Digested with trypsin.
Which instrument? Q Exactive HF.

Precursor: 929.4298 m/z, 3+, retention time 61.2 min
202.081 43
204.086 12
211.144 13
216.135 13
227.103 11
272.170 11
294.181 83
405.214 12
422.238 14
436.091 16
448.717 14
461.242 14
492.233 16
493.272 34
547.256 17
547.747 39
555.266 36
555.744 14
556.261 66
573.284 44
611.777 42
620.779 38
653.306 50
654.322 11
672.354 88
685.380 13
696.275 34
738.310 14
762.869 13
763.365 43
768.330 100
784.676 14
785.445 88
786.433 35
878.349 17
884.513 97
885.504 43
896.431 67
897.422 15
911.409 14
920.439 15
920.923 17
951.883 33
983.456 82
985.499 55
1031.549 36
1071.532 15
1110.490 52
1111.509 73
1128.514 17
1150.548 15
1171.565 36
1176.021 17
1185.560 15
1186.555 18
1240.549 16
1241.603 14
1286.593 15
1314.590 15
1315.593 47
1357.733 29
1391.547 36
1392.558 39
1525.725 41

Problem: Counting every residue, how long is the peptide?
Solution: Length: 23 residues.

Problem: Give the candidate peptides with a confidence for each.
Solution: LSDKEVLVFNSYC(+47.98)EQSKDC(+57.02)AQFK
ID confidence: 90%
Could also be: none

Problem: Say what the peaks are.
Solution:
202.081: int. NS
216.135: int. SK
294.181: y2
405.214: y3-NH3
422.238: y3
448.717: y7++
492.233: y8++
493.272: y4
547.256: y9-H2O++
547.747: y9-NH3++
556.261: y9++
573.284: b5
611.777: y10-H2O++
620.779: y10++
653.306: y5
672.354: b6
696.275: y11++
768.330: y6
785.445: b7
878.349: y14++
884.513: b8
896.431: y7
951.883: y15++
983.456: y8
1111.509: y9
1240.549: y10
1391.547: y11
1392.558: y11 iso1

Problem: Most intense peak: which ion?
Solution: The ion observed at m/z 768.330 is y6. It represents the last 6 residues (DCAQFK), charge 1+.

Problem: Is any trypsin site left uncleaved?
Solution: No cut occurred after K4 and K17, so the count is 2.

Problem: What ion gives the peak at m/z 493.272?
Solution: That peak, m/z 493.272, is y4: the last 4 residues (AQFK), charge 1+.